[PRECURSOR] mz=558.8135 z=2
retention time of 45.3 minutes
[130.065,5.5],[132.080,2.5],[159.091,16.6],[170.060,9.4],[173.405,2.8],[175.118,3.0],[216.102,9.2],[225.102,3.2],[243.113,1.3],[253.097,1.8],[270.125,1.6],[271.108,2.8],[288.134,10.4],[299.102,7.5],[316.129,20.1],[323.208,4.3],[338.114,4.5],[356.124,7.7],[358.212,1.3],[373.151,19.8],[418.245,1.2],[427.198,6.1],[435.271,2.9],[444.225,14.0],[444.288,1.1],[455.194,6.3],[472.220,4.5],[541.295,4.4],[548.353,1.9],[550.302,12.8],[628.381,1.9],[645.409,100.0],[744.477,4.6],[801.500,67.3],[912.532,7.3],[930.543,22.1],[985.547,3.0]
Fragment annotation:
175.118 → y1 +R
435.271 → y3 +FL
548.353 → y4 +I
645.409 → y5 +P
323.208 → y5(2+)
744.477 → y6 +V
801.500 → y7 +G
930.543 → y8 +E
316.129 → b2 +WE
373.151 → b3 +G
472.220 → b4 +V
418.245 → y3-NH3
628.381 → y5-NH3
912.532 → y8-H2O
288.134 → a2
444.225 → a4
550.302 → p-NH3(2+)
358.212 → PIF internal
159.091 → W immonium
ID: WEGVPIFLR
Confidence in the match: 99%
Theoretical neutral mass: 1115.6128 Da; Error: -0.3 ppm; Share of listed intensity explained: 80%; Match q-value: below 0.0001; Protein: Glucose-6-phosphate 1-dehydrogenase (zwf2, A0A0D8FTF9); Location: 316-324; Organism: Ferrimicrobium acidiphilum

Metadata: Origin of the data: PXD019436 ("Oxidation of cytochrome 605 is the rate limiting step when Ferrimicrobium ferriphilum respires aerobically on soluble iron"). Source species: Ferrimicrobium acidiphilum DSM 19497. Recorded for this sample: strain: DSM 19497; material: cells. enzyme=trypsin. The spectra come from Orbitrap Fusion, and fragmentation was by HCD.